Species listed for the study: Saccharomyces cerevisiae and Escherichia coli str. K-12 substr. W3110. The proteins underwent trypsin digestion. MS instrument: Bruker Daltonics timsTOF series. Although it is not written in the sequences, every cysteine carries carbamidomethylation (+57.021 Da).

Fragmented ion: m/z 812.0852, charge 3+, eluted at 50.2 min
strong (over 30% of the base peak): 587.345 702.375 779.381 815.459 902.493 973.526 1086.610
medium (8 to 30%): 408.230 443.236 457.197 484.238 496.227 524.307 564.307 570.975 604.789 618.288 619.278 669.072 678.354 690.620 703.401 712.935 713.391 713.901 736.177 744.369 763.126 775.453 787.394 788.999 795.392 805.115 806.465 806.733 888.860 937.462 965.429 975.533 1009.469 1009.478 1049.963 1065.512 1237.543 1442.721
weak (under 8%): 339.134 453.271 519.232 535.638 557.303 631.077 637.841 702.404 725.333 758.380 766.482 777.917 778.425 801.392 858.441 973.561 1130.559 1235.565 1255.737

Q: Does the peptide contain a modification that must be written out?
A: No.

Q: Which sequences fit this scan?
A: MYKENITEPEILASLDELIGR
Probability: 99%

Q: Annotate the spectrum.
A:
408.230  y7²⁺
443.236  y8-NH3²⁺
453.271  internal-PEIL
496.227  b8-H2O²⁺
524.307  internal-PEILA
587.345  y5
618.288  b10²⁺
702.375  y6
713.391  y13²⁺
758.380  b13-NH3²⁺
777.917  y14²⁺
778.425  y14²⁺ iso1
779.381  b6
801.392  b14-H2O²⁺
815.459  y7
858.441  b15-NH3²⁺
902.493  y8
973.526  y9
1009.469  b8
1086.610  y10
1130.559  b20²⁺
1235.565  b10